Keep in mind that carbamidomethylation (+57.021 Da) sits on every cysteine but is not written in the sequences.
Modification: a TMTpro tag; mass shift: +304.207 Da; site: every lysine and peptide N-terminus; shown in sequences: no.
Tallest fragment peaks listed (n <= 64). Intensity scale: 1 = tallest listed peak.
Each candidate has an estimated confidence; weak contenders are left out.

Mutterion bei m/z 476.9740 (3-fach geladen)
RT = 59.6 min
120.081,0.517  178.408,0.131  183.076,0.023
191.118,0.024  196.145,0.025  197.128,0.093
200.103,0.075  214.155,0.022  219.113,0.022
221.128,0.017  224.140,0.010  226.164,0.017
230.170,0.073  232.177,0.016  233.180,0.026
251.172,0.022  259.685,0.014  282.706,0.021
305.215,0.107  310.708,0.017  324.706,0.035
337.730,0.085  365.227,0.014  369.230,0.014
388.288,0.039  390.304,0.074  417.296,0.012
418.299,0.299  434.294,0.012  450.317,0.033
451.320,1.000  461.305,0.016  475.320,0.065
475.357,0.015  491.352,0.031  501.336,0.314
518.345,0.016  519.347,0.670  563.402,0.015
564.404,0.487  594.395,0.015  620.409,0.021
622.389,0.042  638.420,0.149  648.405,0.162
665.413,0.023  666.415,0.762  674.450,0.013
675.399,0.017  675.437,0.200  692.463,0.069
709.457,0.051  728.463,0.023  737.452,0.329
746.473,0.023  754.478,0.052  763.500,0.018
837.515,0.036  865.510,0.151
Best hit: LTFAQLK 0.99
Elemental formula: C55[13C]14H115N11[15N]4O16
Calculated mass: 1427.8997 Da
Error: +0.3 ppm
Intensity explained: 84%
Cleavages seen: 6 of 6
Protein match: Medium-chain acyl-CoA ligase ACSF2, mitochondrial (ACSF2, Q96CM8)
Protein positions: 100-106
Taxon: Homo sapiens
Stretches of unproven order: none
Fragment matches: y1 451.320; b3 666.415; b2 519.347; immonium F 120.081; y2 564.404; b4 737.452; b2-H2O 501.336; b1 418.299; y3-NH3 675.437; b3-H2O 648.405; b5 865.510; a3 638.420; intact tag 305.215; int(AQ) 200.103; a1 390.304; y3 692.463; a4 709.457; a5 837.515; a2 491.352; int(FA-CO) 191.118; y4-NH3 746.473; int(FA) 219.113; y2^2 282.706; y4 763.500; y1^2 226.164; y3-H2O 674.450; y1-NH3 434.294

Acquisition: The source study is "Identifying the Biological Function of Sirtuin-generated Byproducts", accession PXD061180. The sample derives from Homo sapiens. The study asks whether O-acetyl-ADP-ribose, a byproduct of sirtuin deacetylation, and related metabolites bind proteins. HCT116 cell lysates were treated with water or each metabolite, heated over a temperature gradient, and the soluble proteome was quantified in one TMTpro multiplex using a proteome integral solubility (PISA) assay. The runs are basic reversed-phase fractions of that single multiplex. Recorded for this sample: strain: HCT116; material: cell lysate; extract: soluble fraction after 48-58 °C heat gradient; multiplexed treatments: water control, O-acetyl-ADP-ribose, ADP-ribose, nicotinamide, NAD, AMP (1 mM each). The proteins had been digested by trypsin. Mass spectrometer Orbitrap Fusion Lumos, fragmentation HCD.